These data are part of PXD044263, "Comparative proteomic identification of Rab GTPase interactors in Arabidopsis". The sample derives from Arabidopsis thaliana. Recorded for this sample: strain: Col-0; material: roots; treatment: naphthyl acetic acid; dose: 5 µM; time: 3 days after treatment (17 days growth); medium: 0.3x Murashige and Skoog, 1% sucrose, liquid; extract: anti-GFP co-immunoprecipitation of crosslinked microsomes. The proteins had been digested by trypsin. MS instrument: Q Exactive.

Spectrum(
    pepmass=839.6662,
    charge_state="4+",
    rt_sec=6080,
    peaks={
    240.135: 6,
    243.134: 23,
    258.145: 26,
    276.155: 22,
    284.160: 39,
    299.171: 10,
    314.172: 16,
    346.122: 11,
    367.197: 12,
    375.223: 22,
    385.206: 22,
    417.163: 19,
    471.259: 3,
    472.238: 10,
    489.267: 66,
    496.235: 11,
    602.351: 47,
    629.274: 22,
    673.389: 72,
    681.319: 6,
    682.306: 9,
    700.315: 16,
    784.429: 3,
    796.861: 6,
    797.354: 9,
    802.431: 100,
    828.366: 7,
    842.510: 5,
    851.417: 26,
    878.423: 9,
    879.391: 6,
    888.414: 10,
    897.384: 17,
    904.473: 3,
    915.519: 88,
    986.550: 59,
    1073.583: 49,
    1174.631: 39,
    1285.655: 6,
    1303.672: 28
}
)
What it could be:
* (ac)-AVATEDAQSYAEKEGLSFIETSALEALNVEK, probability 0.85
Monoisotopic mass: 3354.6355 Da; Precursor mass error: +0.1 ppm; Matched intensity: 90%; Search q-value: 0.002; Order not fixed by the main ion series: A1-A3, E5-D6, S9-G15, L16-I19, E30-K31
Peak annotations:
| m/z | ion |
|---|---|
| 276.155 | y2 |
| 375.223 | y3 |
| 489.267 | y4 |
| 602.351 | y5 |
| 673.389 | y6 |
| 802.431 | y7 |
| 915.519 | y8 |
| 986.550 | y9 |
| 1073.583 | y10 |
| 1174.631 | y11 |
| 1303.672 | y12 |
| 284.160 | b3 |
| 385.206 | b4 |
| 629.274 | b6 |
| 700.315 | b7 |
| 828.366 | b8 |
| 796.861 | b15++ |
| 258.145 | y2-H2O |
| 471.259 | y4-H2O |
| 472.238 | y4-NH3 |
| 1285.655 | y12-H2O |
| 367.197 | b4-H2O |
| 496.235 | b5-H2O |
| 682.306 | b7-H2O |
| 243.134 | int. IE |
| 299.171 | int. ALN |
| 314.172 | int. ALE |
| 346.122 | int. TED |
| 417.163 | int. ATED |